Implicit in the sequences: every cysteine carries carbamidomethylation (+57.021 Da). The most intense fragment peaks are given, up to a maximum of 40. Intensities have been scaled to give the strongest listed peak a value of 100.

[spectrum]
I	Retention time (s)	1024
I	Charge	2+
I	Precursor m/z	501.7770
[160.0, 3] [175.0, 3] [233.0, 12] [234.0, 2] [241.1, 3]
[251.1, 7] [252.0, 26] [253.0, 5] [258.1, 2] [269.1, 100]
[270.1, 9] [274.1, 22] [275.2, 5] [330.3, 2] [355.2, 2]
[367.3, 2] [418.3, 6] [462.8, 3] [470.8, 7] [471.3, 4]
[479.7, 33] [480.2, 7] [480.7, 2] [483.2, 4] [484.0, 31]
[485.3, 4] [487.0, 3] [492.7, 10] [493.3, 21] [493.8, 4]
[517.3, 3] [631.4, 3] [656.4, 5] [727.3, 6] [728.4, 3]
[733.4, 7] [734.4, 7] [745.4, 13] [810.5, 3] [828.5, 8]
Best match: TRNNVAATR
Confidence in the match: firm
Alternatives: none in contention
PTMs: none
Theoretical neutral mass: 1001.5366 Da
Bond coverage: 6 of 8
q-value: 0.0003
Observed mass: 1001.539 Da
Annotation:
  175.0 y1
  241.1 b2-NH3
  330.3 y3-NH3
  355.2 b3-NH3
  418.3 y4
  492.7 parent-H2O^2
  517.3 y5
  631.4 y6
  656.4 b6
  745.4 y7
  810.5 b8-H2O
  828.5 b8

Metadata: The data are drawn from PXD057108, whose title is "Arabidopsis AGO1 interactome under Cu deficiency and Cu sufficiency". Sample origin: Arabidopsis thaliana. The sample: strain: Col-0; material: seedlings; time: 12 days growth; extract: Strep-Tactin affinity purification of TST-AGO1 complexes. Peptides were generated by digestion with trypsin. The instrument in this experiment was Orbitrap Fusion; ions were fragmented by CID. Fragment tolerance: 0.5 m/z.